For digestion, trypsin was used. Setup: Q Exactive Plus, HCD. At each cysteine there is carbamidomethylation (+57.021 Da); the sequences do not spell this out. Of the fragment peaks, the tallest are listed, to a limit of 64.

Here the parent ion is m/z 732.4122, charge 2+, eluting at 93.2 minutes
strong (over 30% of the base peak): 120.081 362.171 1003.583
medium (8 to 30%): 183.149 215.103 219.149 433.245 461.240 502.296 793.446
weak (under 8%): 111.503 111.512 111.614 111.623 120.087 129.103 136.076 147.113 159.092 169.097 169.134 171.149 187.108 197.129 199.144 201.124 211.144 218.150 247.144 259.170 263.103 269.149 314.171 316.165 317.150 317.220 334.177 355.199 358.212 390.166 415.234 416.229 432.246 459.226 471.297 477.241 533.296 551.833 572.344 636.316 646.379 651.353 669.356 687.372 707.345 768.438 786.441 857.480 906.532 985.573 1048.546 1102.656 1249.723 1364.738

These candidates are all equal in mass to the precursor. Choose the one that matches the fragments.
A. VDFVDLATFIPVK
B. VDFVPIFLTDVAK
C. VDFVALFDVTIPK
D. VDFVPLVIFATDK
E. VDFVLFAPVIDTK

(B)

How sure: firm
Peak annotations:
- 147.113: y1
- 218.150: y2
- 317.220: y3
- 432.246: y4
- 533.296: y5
- 646.379: y6
- 793.446: y7
- 906.532: y8
- 1003.583: y9
- 502.296: y9 2+
- 1102.656: y10
- 551.833: y10 2+
- 1249.723: y11
- 1364.738: y12
- 215.103: b2
- 362.171: b3
- 461.240: b4
- 129.103: y1-H2O
- 201.124: y2-NH3
- 985.573: y9-H2O
- 187.108: a2
- 334.177: a3
- 433.245: a4
- 169.134: VP-CO internal
- 183.149: PI-CO internal
- 197.129: VP internal
- 211.144: PI internal
- 219.149: FV-CO internal
- 247.144: FV internal
- 263.103: DF internal
- 358.212: PIF internal
- 459.226: DFVP internal
- 471.297: PIFL internal
- 572.344: PIFLT internal
- 687.372: PIFLTD internal
- 120.081: imm F